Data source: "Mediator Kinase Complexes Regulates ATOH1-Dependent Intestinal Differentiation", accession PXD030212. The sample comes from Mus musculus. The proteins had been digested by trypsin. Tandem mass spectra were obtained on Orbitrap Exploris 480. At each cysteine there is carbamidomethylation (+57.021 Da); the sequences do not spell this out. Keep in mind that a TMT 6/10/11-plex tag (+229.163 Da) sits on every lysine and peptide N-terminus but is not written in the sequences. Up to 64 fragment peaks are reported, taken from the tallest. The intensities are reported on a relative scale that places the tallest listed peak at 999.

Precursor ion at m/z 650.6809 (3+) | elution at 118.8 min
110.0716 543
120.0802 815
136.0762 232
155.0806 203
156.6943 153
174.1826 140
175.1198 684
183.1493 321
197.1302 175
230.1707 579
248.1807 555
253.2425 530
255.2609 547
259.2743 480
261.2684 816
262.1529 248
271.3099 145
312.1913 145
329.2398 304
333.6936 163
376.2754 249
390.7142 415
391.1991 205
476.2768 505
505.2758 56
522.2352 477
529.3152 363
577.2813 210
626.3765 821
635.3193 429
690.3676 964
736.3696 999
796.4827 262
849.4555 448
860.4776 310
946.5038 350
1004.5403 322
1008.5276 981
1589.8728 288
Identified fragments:
y1: 175.1198
tag ion: 230.1707
PLT internal: 312.1913
b1: 329.2398
y3: 391.1991
b2: 476.2768
y4: 522.2352
b4-CH4SO: 626.3765
y5: 635.3193
b4: 690.3676
y6: 736.3696
b6-CH4SO: 796.4827
y7: 849.4555
b6: 860.4776
y8: 946.5038
b8: 1004.5403
Ranked matches:
1) VM(+15.99)VDLGSGPLTLMTDR (confidence 99%)
Theoretical neutral mass: 1949.0165 Da
Precursor error: +2.3 ppm
Explained intensity: 47%
Bond coverage: 11 of 15
Source protein: Laminin subunit alpha-1 (Lama1, P19137)
Residues: 2372-2387
Protein's organism: Mus musculus
Precursor neutral mass: 1949.021 Da
Order taken from the database: V3-D4, L5-G6, S7-G8, T14-D15